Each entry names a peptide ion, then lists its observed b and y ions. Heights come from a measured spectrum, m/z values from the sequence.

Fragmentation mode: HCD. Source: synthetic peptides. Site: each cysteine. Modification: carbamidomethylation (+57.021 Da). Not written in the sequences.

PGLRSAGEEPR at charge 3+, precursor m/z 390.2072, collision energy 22
155.081:3.63 (b2)
175.119:3.31 (y1)
272.172:38.21 (y2)
291.672:4.00 (b6 2+)
320.182:1.55 (b7 2+)
384.704:7.82 (b8 2+)
401.214:3.98 (y3)
449.225:36.16 (b9 2+)
507.770:15.04 (y9 2+)
530.257:1.88 (y4)
536.281:100.00 (y10 2+)
587.278:4.13 (y5)
768.400:3.93 (b8)

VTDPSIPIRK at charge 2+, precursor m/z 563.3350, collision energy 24
147.113:25.22 (y1)
201.123:13.12 (b2)
316.150:16.46 (b3)
405.763:100.00 (y7 2+)
463.277:44.73 (y8 2+)
513.351:41.82 (y4)
513.801:23.06 (y9 2+)
613.319:6.09 (b6)
810.520:63.09 (y7)
925.547:26.34 (y8)

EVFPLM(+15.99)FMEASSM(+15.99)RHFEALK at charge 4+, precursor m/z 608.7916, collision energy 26
147.113:7.05 (y1)
229.118:17.24 (b2)
473.239:1.76 (b4)
567.269:2.20 (y14 3+)
611.306:8.66 (y10 2+)
616.281:3.56 (y15 3+)
646.824:10.31 (y11 2+)
653.976:10.45 (y16 3+)
686.327:100.00 (y17 3+)
711.346:27.71 (y12 2+)
735.349:46.53 (y18 3+)
776.866:11.21 (y13 2+)
850.400:16.41 (y14 2+)
923.918:11.05 (y15 2+)

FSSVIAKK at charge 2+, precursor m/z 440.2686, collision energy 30
147.113:19.81 (y1)
235.108:39.04 (b2)
275.208:19.12 (y2)
279.702:0.99 (y5 2+)
322.140:3.90 (b3)
323.218:5.68 (y6 2+)
346.245:28.10 (y3)
366.734:10.07 (y7 2+)
421.208:2.66 (b4)
459.329:37.11 (y4)
534.292:0.54 (b5)
558.397:19.76 (y5)
645.429:100.00 (y6)
732.461:88.77 (y7)

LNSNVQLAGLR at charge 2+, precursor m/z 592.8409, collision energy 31
175.119:100.00 (y1)
228.134:38.04 (b2)
288.203:5.62 (y2)
315.166:7.87 (b3)
345.224:23.05 (y3)
416.262:32.67 (y4)
429.209:5.95 (b4)
528.278:12.93 (b5)
529.346:33.69 (y5)
657.404:53.03 (y6)
756.473:23.73 (y7)
870.516:16.69 (y8)
957.548:56.88 (y9)
1071.591:9.57 (y10)

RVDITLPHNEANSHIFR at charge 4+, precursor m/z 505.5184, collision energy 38
175.119:48.75 (y1)
286.669:23.43 (y4 2+)
293.171:5.54 (b5 2+)
322.187:59.03 (y2)
330.185:9.41 (y5 2+)
371.204:65.92 (b3)
387.206:7.20 (y6 2+)
408.867:29.52 (y10 3+)
422.725:8.05 (y7 2+)
435.271:80.66 (y3)
441.218:22.74 (y11 3+)
466.769:7.37 (b8 2+)
484.288:54.93 (b4)
487.246:11.21 (y8 2+)
523.791:16.85 (b9 2+)
544.268:17.86 (y9 2+)
550.290:5.48 (y14 3+)
572.330:31.52 (y4)
585.336:100.00 (b5)
588.312:31.52 (b10 2+)
612.797:42.38 (y10 2+)
623.831:11.68 (b11 2+)
659.362:23.99 (y5)
661.323:17.87 (y11 2+)
680.852:12.59 (b12 2+)
698.420:93.90 (b6)
724.368:5.30 (b13 2+)
773.405:19.81 (y6)
844.442:27.32 (y7)
973.485:16.24 (y8)
1087.528:39.58 (y9)

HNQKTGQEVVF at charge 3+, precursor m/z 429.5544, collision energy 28
166.086:100.00 (y1)
252.109:5.65 (b2)
265.155:6.92 (y2)
397.699:7.69 (b7 2+)
462.220:29.37 (b8 2+)
508.263:4.08 (b4)
511.754:46.31 (b9 2+)
561.289:9.55 (b10 2+)
609.310:2.14 (b5)
666.332:1.80 (b6)
794.390:3.02 (b7)
923.433:2.92 (b8)
1022.501:2.85 (b9)

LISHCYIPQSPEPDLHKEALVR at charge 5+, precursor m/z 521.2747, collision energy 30
175.119:8.50 (y1)
227.175:2.55 (b2)
274.187:2.35 (y2)
358.227:3.03 (y6 2+)
393.228:8.59 (y10 3+)
426.756:14.71 (y7 2+)
444.226:1.87 (b7 2+)
458.309:5.46 (y4)
468.593:13.57 (y12 3+)
483.298:21.52 (y8 2+)
540.812:2.43 (y9 2+)
572.641:5.82 (y15 3+)
587.351:18.27 (y5)
589.338:100.00 (y10 2+)
611.297:2.22 (b5)
653.859:7.75 (y11 2+)
702.386:31.98 (y12 2+)
715.446:24.24 (y6)
745.902:14.75 (y13 2+)
774.360:31.67 (b6)
852.505:10.31 (y7)
887.444:38.75 (b7)
965.589:2.09 (y8)
1177.669:5.57 (y10)

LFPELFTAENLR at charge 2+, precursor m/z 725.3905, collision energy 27
175.119:0.99 (y1)
261.160:6.02 (b2)
288.203:0.66 (y2)
358.213:0.30 (b3)
402.246:1.70 (y3)
425.725:0.11 (y7 2+)
482.267:0.40 (y8 2+)
487.255:4.67 (b4)
531.289:3.20 (y4)
546.788:0.22 (y9 2+)
595.314:100.00 (y10 2+)
600.339:1.71 (b5)
602.326:6.71 (y5)
668.848:4.63 (y11 2+)
703.373:13.11 (y6)
747.408:0.70 (b6)
848.455:0.21 (b7)
850.442:15.53 (y7)
919.492:0.11 (b8)
963.526:11.90 (y8)
1092.568:3.65 (y9)
1189.621:14.53 (y10)
1275.662:0.06 (b11)
1336.690:0.09 (y11)